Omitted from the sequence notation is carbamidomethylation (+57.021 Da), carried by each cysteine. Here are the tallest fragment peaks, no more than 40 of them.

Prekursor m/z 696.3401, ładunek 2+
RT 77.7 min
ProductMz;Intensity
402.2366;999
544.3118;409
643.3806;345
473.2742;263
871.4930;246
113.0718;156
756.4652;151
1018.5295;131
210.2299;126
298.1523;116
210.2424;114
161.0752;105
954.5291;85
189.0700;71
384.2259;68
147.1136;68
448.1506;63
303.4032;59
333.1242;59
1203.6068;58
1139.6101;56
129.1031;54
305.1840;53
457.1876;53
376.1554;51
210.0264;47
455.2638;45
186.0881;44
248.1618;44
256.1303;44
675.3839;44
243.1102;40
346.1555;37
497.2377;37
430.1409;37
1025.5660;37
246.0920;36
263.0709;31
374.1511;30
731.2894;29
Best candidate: GMGGAM(+15.99)DLVAAPGTK 99%
Elemental formula: C57H98N16O20S2; Theoretical neutral mass: 1390.6585 Da; Precursor error: +5.2 ppm; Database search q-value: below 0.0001
Assigned peaks: {"129.10": "y1-18", "147.11": "y1", "161.08": "a2", "186.09": "int(GGA)", "189.07": "b2", "246.09": "b3", "248.16": "y2", "256.13": "int(PGT)", "263.07": "int(M(+15.99)D)", "305.18": "y3", "333.12": "int(GGAM(+15.99))", "346.16": "a5", "374.15": "b5", "376.16": "int(M(+15.99)DL)", "384.23": "y4-18", "402.24": "y4", "455.26": "y5-18", "457.19": "b6-64", "473.27": "y5", "544.31": "y6", "643.38": "y7", "731.29": "b8-18", "756.47": "y8", "871.49": "y9", "954.53": "y10-64", "1018.53": "y10", "1025.57": "y11-64", "1139.61": "y13-64", "1203.61": "y13"}

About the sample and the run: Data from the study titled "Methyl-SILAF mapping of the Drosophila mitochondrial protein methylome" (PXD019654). The sample originates from Drosophila melanogaster. Proteolysis was carried out with trypsin. The technique used to fragment the peptides was HCD.